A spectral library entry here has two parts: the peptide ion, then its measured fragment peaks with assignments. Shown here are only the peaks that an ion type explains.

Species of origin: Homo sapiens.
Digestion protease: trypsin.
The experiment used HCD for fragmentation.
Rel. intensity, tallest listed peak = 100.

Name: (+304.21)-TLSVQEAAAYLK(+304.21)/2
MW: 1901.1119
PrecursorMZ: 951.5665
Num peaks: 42
136.0755 16 Imm-Y
258.1086 8 QE internal
305.2154 43 intact tag
315.1655 3 SVQ internal
378.2682 10 a1
406.2634 58 b1
451.3211 100 y1
491.3527 9 a2
501.3365 9 b2-H2O
519.3479 43 b2
564.4048 52 y2
578.3832 11 a3
588.3699 12 b3-H2O
606.3790 79 b3
677.4571 14 a4
687.4382 21 b4-H2O
705.4470 56 b4
727.4654 52 y3
798.5043 39 y4
805.5096 10 a5
833.5048 49 b5
869.5435 32 y5
923.5614 8 y6-NH3
934.5550 9 a6
940.5779 31 y6
943.0549 6 parent-NH3++
962.5489 58 b6
1005.5885 7 a7
1033.5847 60 b7
1069.6221 20 y7
1086.6155 5 b8-H2O
1087.5956 5 b8-NH3
1104.6235 59 b8
1157.6556 4 b9-H2O
1175.6602 59 b9
1180.6560 7 y8-NH3
1197.6755 21 y8
1296.7499 12 y9
1310.7336 5 a10
1338.7253 25 b10
1383.7783 9 y10
1496.8765 4 y11
P(correct): 99%

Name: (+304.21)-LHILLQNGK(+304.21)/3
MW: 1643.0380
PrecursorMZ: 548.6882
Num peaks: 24
110.0712 51 Imm-H
199.1802 5 IL-CO internal
227.1748 4 IL internal
243.1086 11 QN internal
278.1830 79 b2++
305.2154 18 intact tag
334.7252 46 b3++
390.3052 7 a1
391.2673 14 b4++
418.2995 49 b1
451.3209 16 y1
508.3423 20 y2
527.3632 14 a2
555.3582 100 b2
605.3569 6 y3-NH3
622.3848 23 y3
640.4480 4 a3
668.4424 16 b3
732.4325 3 y4-H2O
733.4157 17 y4-NH3
750.4436 11 y4
781.5260 9 b4
863.5269 6 y5
894.6139 3 b5
P(correct): 99%

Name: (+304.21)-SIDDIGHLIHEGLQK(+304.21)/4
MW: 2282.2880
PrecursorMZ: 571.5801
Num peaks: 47
110.0712 100 Imm-H
143.1176 6 IG-CO internal
167.0926 5 GH-CO internal
171.1125 2 IG internal
187.0708 2 EG internal
195.0872 11 GH internal
223.1551 3 HL-CO internal
231.0608 3 DD internal
251.1499 9 HL internal
267.1081 5 HE internal
281.6783 6 y2-NH3++
305.2151 11 intact tag
306.1195 3 HEG-H2O internal
308.1714 13 IGH internal
324.1301 3 HEG internal
364.2321 4 HLI internal
380.1926 3 IHE internal
392.2480 14 b1
421.2557 5 IGHL internal
437.2145 4 IHEG internal
451.3207 41 y1
469.2628 2 b10+++
505.3324 8 b2
521.7783 30 b7++
531.2819 3 b12+++
561.3681 3 y2-H2O
562.3521 17 y2-NH3
578.3203 17 b8++
578.8214 22 b8++ isotope
579.3787 23 y2
620.3580 17 b3
634.8618 9 b9++
692.4623 5 y3
703.3891 4 b10++
718.4283 2 y10++
732.4630 2 y4-NH3
735.3845 58 b4
749.4850 12 y4
767.9163 2 b11++
768.4119 3 b11++ isotope
796.4211 2 b12++
848.4742 5 b5
878.5284 7 y5
905.4900 26 b6
1014.5543 2 a7
1015.5842 6 y6
1042.5448 3 b7
P(correct): 99%

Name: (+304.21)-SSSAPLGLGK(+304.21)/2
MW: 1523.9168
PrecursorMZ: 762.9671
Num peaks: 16
305.2152 52 intact tag
392.2469 25 b1
451.3212 100 y1
479.2785 14 b2
508.3422 52 y2
538.3155 9 a3
548.2999 7 b3-H2O
566.3100 26 b3
609.3511 13 a4
637.3476 36 b4
753.9620 7 parent-H2O++
754.4649 11 parent-H2O++ isotope
888.5837 48 y6
959.6199 17 y7
1046.6517 14 y8
1074.6133 25 b9
P(correct): 98%

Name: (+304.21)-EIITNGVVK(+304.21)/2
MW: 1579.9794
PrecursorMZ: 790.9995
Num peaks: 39
216.0975 2 TN internal
271.1396 4 NGV internal
273.1194 5 TNG internal
305.2156 27 intact tag
372.1876 4 TNGV internal
386.2046 3 ITNG internal
406.2637 17 a1
434.2583 100 b1
451.3214 88 y1
519.3470 18 a2
547.3421 88 b2
550.3900 53 y2
632.4319 9 a3
649.4579 10 y3
660.4271 62 b3
706.4795 35 y4
733.4771 3 a4
743.4657 7 b4-H2O
761.4764 28 b4
781.9927 3 parent-H2O++
782.4855 14 parent-NH3++
803.4932 4 y5-NH3
820.5219 24 y5
847.5260 5 a5
857.5102 5 b5-H2O
875.5165 23 b5
903.5606 2 y6-H2O
904.5446 6 y6-NH3
921.5693 50 y6
932.5383 46 b6
1003.6127 14 a7
1013.5883 2 b7-H2O
1014.5840 7 b7-NH3
1017.6348 2 y7-NH3
1031.6062 43 b7
1034.6537 18 y7
1113.6465 4 b8-NH3
1130.6754 30 b8
1147.7369 11 y8
P(correct): 99%